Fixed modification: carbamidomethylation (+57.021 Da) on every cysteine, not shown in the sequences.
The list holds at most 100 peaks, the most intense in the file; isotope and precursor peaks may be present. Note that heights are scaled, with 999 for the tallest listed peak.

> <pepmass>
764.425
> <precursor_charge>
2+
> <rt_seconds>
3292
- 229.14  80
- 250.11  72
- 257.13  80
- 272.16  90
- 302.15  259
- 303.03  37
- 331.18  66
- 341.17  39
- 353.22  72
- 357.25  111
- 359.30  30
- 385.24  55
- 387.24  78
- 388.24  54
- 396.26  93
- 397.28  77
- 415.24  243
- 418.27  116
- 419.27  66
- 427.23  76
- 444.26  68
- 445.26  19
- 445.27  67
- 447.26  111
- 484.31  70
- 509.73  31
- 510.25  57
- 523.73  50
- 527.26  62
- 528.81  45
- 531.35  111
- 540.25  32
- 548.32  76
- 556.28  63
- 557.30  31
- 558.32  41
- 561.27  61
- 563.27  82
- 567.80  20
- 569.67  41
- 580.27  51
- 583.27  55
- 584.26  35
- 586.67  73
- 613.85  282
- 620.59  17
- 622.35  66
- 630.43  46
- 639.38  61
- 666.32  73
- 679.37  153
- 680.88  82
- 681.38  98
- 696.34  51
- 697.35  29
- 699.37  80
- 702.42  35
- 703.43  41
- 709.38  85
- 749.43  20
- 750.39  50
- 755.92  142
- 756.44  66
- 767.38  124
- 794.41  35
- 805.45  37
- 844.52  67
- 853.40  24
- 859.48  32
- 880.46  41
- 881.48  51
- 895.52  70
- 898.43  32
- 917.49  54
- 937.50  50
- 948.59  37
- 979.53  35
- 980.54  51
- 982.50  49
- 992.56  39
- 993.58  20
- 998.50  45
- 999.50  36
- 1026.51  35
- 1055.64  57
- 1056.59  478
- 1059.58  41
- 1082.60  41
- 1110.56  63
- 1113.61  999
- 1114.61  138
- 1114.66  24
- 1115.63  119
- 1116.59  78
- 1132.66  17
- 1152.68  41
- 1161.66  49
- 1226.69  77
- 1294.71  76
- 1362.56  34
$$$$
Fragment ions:
ion	m/z
y4	418.27
y5	531.35
y6	630.43
y8	844.52
y10	1056.59
y10^2+	528.81
y11	1113.61
y11^2+	557.30
y12	1226.69
y12^2+	613.85
y13^2+	679.37
b3	302.15
b4	415.24
b9	898.43
b11	1110.56
b13	1294.71
y11-18^2+	548.32
y14-17^2+	699.37
b7-18	666.32
precursor-17^2+	755.92
int ALS	272.16
int VLAL	397.28
y4 iso1	419.27
y11 iso1	1114.61
y11 iso2	1115.63
Candidates, best first:
  LGMIGPDDVVLALSK: secure
PTMs: none | Calculated monoisotopic mass: 1526.8378 Da | Bond coverage: 9 of 14 | From protein: Arabinose-5-phosphate isomerase (CCNA_02346, A0A0H3CA79) | Position in protein: 85-99 | Taxon: Caulobacter vibrioides | Measured neutral mass: 1526.835 Da | Cleavage: one end was not made by the enzyme

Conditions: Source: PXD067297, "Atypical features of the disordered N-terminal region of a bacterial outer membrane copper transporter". The sample analysed here came from Caulobacter vibrioides NA1000. The sample: strain: NA1000; medium: PYE. Protease used: trypsin. Run on timsTOF Pro.